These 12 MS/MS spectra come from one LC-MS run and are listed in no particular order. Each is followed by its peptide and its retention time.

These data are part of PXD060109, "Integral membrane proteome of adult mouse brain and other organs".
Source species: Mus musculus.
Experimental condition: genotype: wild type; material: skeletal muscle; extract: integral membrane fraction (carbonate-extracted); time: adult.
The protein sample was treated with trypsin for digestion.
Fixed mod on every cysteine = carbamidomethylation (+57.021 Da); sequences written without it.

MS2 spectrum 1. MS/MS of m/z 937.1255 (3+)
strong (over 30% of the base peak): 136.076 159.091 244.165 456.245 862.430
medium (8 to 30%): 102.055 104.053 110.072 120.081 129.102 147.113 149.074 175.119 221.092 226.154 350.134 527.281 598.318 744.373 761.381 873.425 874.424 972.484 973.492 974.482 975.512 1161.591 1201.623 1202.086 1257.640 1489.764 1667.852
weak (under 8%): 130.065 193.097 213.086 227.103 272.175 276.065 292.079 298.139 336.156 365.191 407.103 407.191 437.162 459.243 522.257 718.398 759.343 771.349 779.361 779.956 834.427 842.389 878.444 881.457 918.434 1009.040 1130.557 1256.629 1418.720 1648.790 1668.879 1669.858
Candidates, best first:
  YGESLCFVQHVASGLWLTYAAPDPK (99%)
Annotation: y2 = 244.17 | imm Y = 136.08 | y4 = 456.25 | y8 = 862.43 | imm W = 159.09 | b2 = 221.09 | y9 = 975.51 | y5 = 527.28 | y7 = 761.38 | y6 = 598.32 | y10 = 1161.59 | imm F = 120.08 | imm H = 110.07 | b3 = 350.13 | y2-18 = 226.15 | y14 = 1489.76 | y11-17 = 1257.64 | y1-18 = 129.10 | y1 = 147.11 | imm E = 102.06 | b17^2+ = 974.48 | internal TYAA = 407.19 | b15 = 1648.79 | a2 = 193.10 | y13 = 1418.72 | y20^2+ = 1130.56 | b4 = 437.16 | b14-18^2+ = 759.34 | internal TYA = 336.16 | internal PD = 213.09 | internal VQH = 365.19
Likely interfering peptide: MCDPGMTAFEPEALGNLVEGLDFHR [z=3] - y1 = 175.12 | b2 = 292.08 | b3 = 407.10 | y3 = 459.24 | y6 = 744.37 | y7 = 873.43 | y8 = 972.48 | y11 = 1256.63
RT: 138.4 min

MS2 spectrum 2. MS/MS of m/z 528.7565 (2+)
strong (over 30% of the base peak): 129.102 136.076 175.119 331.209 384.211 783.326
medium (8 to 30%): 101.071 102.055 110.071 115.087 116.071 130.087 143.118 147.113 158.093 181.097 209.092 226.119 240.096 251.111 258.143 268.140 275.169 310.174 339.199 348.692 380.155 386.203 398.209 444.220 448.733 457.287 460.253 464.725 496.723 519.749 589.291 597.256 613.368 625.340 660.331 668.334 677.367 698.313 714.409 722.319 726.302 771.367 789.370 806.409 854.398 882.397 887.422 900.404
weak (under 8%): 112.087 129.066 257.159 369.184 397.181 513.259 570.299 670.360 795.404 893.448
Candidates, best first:
  (pyro)-QREAEEGVR (99%)
Annotation: y1 = 175.12 | y3 = 331.21 | b7 = 783.33 | y7 = 789.37 | y4 = 460.25 | y6 = 660.33 | a8 = 854.40 | b6 = 726.30 | b8 = 882.40 | imm Q = 101.07 | b2 = 268.14 | y1-17 = 158.09 | p-18^2+ = 519.75 | b5 = 597.26 | imm E = 102.06 | y5 = 589.29 | b3-17 = 380.16 | b2-17 = 251.11 | y8-17^2+ = 464.73 | a6 = 698.31 | y7-18 = 771.37 | y2-17 = 257.16 | b3 = 397.18 | a3 = 369.18 | imm R-17 = 112.09
RT: 29.5 min

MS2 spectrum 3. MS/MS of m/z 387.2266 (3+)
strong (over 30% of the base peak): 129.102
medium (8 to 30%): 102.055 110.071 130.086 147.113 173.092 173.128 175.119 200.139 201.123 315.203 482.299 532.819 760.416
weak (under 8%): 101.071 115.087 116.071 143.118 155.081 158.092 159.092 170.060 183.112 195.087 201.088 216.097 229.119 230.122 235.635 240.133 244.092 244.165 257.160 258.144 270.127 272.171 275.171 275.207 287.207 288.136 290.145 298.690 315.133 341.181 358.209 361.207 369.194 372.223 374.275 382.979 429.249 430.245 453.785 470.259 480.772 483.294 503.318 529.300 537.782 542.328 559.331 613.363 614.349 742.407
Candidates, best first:
  AKTVEQEVKK (99%)
Annotation: y1-18 = 129.10 | y1 = 147.11 | imm E = 102.06 | y1-17 = 130.09 | y6 = 760.42 | b2 = 200.14 | y8^2+ = 480.77 | y5-18 = 613.36 | imm Q = 101.07 | y2 = 275.21 | b2-17 = 183.11 | y6-18 = 742.41 | y4 = 503.32 | y5-17 = 614.35 | b5 = 529.30 | y7^2+ = 430.25 | y3 = 374.28
RT: 18.9 min

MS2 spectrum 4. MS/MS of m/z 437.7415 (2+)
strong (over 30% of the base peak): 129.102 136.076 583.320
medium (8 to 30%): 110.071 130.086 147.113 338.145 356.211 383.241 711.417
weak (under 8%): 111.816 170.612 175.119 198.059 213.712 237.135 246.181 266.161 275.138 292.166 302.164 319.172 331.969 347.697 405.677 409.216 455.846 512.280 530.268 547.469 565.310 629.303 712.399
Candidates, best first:
  YKAEHVK (99%)
Annotation: y1-18 = 129.10 | y5 = 583.32 | imm Y = 136.08 | internal AEH = 338.15 | imm H = 110.07 | y1 = 147.11 | y6 = 711.42 | y6^2+ = 356.21 | y1-17 = 130.09 | y3 = 383.24 | b5 = 629.30 | y5-18 = 565.31 | y6-17^2+ = 347.70 | b2 = 292.17 | y2 = 246.18 | y4 = 512.28 | internal HV = 237.14 | b2-17 = 275.14
RT: 12.1 min

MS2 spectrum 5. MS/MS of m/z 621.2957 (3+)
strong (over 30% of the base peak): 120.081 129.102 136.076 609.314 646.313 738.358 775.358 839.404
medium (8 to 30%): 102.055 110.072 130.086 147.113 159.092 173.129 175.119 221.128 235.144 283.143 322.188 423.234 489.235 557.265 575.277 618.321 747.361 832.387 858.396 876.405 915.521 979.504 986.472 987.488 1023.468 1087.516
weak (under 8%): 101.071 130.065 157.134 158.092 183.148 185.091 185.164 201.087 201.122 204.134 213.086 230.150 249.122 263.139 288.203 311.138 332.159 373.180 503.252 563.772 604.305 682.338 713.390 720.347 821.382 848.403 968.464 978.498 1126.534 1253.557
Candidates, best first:
  RSETTAETFTEWTFR (99%)
Annotation: imm F = 120.08 | y6 = 839.40 | y4 = 609.31 | b7 = 775.36 | y5 = 738.36 | b6 = 646.31 | y1 = 175.12 | b8-18 = 858.40 | b8 = 876.41 | y7 = 986.47 | imm E = 102.06 | imm W = 159.09 | b5 = 575.28 | y3 = 423.23 | b5-18 = 557.27 | internal TF-28 = 221.13 | a6 = 618.32 | y2 = 322.19 | y8 = 1087.52 | b9 = 1023.47 | a7 = 747.36 | internal TF = 249.12 | y7-18 = 968.46 | internal AE = 201.09 | b3 = 373.18 | y1-17 = 158.09 | b11 = 1253.56 | y5-18 = 720.35
RT: 103.5 min

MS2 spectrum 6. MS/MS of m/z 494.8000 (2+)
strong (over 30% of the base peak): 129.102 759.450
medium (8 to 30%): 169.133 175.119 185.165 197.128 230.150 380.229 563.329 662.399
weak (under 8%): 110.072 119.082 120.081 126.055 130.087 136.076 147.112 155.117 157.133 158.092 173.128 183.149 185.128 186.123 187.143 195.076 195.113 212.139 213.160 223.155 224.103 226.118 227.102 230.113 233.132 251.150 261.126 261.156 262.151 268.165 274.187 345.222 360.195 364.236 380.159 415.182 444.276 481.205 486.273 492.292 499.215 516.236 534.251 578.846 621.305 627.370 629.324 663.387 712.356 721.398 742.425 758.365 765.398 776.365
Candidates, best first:
  TKPVAFAVR (99%)
Annotation: y7 = 759.45 | y5 = 563.33 | y7^2+ = 380.23 | internal PV-28 = 169.13 | b2 = 230.15 | y6 = 662.40 | y1 = 175.12 | internal PV = 197.13 | b2-18 = 212.14 | y4 = 492.29 | internal PVA = 268.17 | internal PVAFA = 486.27 | imm F = 120.08 | y7-17 = 742.43 | y3 = 345.22 | y8^2+ = 444.28 | y2 = 274.19 | y1-17 = 158.09
RT: 47.1 min

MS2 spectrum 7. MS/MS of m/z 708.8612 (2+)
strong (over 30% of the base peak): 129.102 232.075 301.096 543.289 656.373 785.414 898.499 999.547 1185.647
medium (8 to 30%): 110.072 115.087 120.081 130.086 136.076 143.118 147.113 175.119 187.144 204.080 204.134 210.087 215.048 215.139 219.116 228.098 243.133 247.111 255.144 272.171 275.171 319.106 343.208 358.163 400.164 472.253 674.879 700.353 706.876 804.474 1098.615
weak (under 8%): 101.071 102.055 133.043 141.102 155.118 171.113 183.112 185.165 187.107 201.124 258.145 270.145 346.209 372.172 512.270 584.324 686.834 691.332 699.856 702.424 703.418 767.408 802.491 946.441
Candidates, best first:
  ACSVTLELAEAPR (99%)
Annotation: y9 = 999.55 | y11 = 1185.65 | y7 = 785.41 | y8 = 898.50 | b3-18 = 301.10 | y6 = 656.37 | b2 = 232.08 | y5 = 543.29 | y3 = 343.21 | y1 = 175.12 | y10 = 1098.62 | b3 = 319.11 | y2 = 272.17 | a2 = 204.08 | y4 = 472.25 | b4-18 = 400.16 | internal TL = 215.14 | internal TL-28 = 187.14 | internal LE = 243.13 | y2-17 = 255.14 | p-17^2+ = 700.35 | y11-18^2+ = 584.32 | imm C(cam) = 133.04 | internal VT = 201.12 | p-18^2+ = 699.86 | y7-18 = 767.41 | imm E = 102.06 | internal SV = 187.11 | internal VT-18 = 183.11
RT: 85.0 min

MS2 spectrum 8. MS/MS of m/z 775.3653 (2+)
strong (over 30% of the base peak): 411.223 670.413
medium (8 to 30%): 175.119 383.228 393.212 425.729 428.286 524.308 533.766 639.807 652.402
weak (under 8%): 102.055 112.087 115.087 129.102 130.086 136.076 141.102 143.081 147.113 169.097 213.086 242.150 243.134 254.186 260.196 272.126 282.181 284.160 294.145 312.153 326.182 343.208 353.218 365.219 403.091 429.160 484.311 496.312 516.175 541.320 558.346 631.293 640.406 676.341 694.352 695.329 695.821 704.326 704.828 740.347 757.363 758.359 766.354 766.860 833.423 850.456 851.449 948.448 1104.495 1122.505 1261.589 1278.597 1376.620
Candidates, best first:
  AAEPDTDYENLRR (99%)
Annotation: y10^2+ = 639.81 | y8^2+ = 533.77 | y6^2+ = 425.73 | y1 = 175.12 | b2 = 143.08 | internal PDTD = 429.16 | y10-17^2+ = 631.29 | y6 = 850.46 | imm E = 102.06 | a2 = 115.09 | y10-17 = 1261.59 | y11^2+ isotope = 704.83 | y6-17 = 833.42 | y10 = 1278.60 | b3 = 272.13 | y4-17 = 541.32 | y4 = 558.35 | y11^2+ = 704.33 | p-18^2+ = 766.35 | y11-17^2+ = 695.82 | y11-18^2+ = 695.33 | imm Y = 136.08 | imm R-17 = 112.09 | y7-17 = 948.45
RT: 54.1 min

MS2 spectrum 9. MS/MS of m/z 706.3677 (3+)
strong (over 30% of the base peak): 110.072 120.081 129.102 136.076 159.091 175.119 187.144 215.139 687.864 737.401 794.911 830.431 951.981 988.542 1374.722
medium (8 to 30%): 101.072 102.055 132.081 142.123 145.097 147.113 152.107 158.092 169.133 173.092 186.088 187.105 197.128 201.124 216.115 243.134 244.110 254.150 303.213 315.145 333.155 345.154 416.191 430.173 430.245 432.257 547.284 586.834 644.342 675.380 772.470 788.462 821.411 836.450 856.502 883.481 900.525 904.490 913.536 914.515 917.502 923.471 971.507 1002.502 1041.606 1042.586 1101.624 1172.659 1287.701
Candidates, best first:
  LTGWADVSDALAELKDEKR (99%)
Annotation: y15^2+ = 830.43 | y14^2+ = 794.91 | imm W = 159.09 | y17^2+ = 951.98 | b2 = 215.14 | y1 = 175.12 | a2 = 187.14 | y8 = 988.54 | y12^2+ = 687.86 | y13^2+ = 737.40 | y12 = 1374.72 | internal GW = 244.11 | y7 = 917.50 | y2 = 303.21 | b2-18 = 197.13 | y9 = 1101.62 | b3-18 = 254.15 | y4 = 547.28 | y5 = 675.38 | y6 = 788.46 | y10 = 1172.66 | internal GW-28 = 216.12 | y18^2+ = 1002.50 | y10^2+ = 586.83 | y3 = 432.26 | y16^2+ = 923.47 | y11 = 1287.70 | imm E = 102.06 | y1-17 = 158.09 | internal GWA = 315.15 | internal TGW = 345.15 | internal TGWA = 416.19 | internal GWAD = 430.17 | y8-17 = 971.51 | internal EL = 243.13 | y11^2+ = 644.34
RT: 124.6 min

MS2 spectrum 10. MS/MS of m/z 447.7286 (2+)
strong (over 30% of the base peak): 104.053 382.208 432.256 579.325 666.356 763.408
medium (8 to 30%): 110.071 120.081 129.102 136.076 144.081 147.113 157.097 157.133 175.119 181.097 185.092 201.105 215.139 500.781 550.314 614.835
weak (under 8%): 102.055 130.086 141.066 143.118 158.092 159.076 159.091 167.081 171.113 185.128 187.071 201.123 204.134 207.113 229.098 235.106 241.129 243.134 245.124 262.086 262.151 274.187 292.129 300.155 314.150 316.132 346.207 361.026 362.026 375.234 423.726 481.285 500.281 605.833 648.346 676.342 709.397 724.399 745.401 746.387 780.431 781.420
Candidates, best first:
  MPSFGLSR (99%)
Annotation: y6 = 666.36 | y7 = 763.41 | imm M = 104.05 | y7^2+ = 382.21 | y5 = 579.33 | y4 = 432.26 | imm F = 120.08 | y1 = 175.12 | internal PS = 185.09 | internal PS-28 = 157.10 | a2 = 201.11 | internal SF-28 = 207.11 | internal GL-28 = 143.12 | b3 = 316.13 | y6-18 = 648.35 | b2 = 229.10 | y7-18 = 745.40 | internal LS = 201.12 | internal SFG = 292.13 | y2-17 = 245.12 | y2 = 262.15 | y3 = 375.23 | y1-17 = 158.09 | internal PS-18 = 167.08 | internal SF = 235.11 | internal GL = 171.11 | y7-17 = 746.39
RT: 80.2 min

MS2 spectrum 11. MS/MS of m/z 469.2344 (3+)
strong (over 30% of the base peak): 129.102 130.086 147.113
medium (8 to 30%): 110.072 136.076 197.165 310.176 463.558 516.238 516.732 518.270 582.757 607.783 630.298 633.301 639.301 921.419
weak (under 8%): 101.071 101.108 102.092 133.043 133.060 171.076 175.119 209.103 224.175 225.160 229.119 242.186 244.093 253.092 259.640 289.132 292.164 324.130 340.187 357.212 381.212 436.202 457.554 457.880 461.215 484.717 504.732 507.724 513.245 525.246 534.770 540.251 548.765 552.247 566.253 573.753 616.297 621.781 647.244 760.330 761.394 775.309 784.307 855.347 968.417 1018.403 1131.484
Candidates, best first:
  KLDQCKDHAYK (99%)
Annotation: y1-18 = 129.10 | y1 = 147.11 | y1-17 = 130.09 | y10^2+ = 639.30 | y9^2+ = 582.76 | y2 = 310.18 | p-17^3+ = 463.56 | imm Y = 136.08 | y8-17^2+ = 516.73 | y4 = 518.27 | y5 = 633.30 | imm H = 110.07 | y8-18^2+ = 516.24 | b10^2+ = 630.30 | y7 = 921.42 | b9^2+ = 548.77 | b9-17^2+ = 540.25 | y3 = 381.21 | internal DHA = 324.13 | imm Q = 101.07 | internal HA = 209.10 | y8^2+ = 525.25 | internal DQ = 244.09 | b8^2+ = 513.25 | y2-18 = 292.16 | y6 = 761.39 | b2-17 = 225.16 | b3-17 = 340.19 | a1 = 101.11 | b10-17^2+ = 621.78 | b8-17^2+ = 504.73 | imm C(cam) = 133.04 | b2-18 = 224.18 | y4^2+ = 259.64 | internal LD = 229.12 | y9-18^2+ = 573.75 | b3 = 357.21 | internal CK = 289.13 | y7^2+ = 461.22 | b2 = 242.19 | internal DH = 253.09 | b7-17^2+ = 436.20
RT: 18.1 min

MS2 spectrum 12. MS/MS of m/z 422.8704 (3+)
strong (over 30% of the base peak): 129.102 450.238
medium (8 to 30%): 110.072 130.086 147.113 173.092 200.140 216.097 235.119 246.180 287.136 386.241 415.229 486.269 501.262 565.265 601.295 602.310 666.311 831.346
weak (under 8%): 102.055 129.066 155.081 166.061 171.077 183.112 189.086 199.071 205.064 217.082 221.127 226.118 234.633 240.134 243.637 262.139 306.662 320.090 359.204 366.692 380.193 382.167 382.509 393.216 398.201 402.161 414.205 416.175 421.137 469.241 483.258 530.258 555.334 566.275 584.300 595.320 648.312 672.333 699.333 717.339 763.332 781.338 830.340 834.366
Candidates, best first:
  AKTNADTDGM(ox)VK (99%)
Annotation: y1-18 = 129.10 | y4 = 450.24 | y5 = 565.27 | y1 = 147.11 | y4-64 = 386.24 | y6 = 666.31 | y6-64 = 602.31 | y1-17 = 130.09 | b2 = 200.14 | b4 = 415.23 | y2 = 246.18 | internal TNA = 287.14 | b6 = 601.30 | b5 = 486.27 | y7-18 = 763.33 | b5-17 = 469.24 | b4-17 = 398.20 | internal TNAD = 402.16 | internal DGM(ox) = 320.09 | y8-18 = 834.37 | b2-17 = 183.11 | y7 = 781.34 | b5-18^2+ = 234.63 | y7-18^2+ = 382.17 | internal TDGM(ox) = 421.14 | y7-64 = 717.34 | y3 = 393.22 | b5^2+ = 243.64
RT: 14.5 min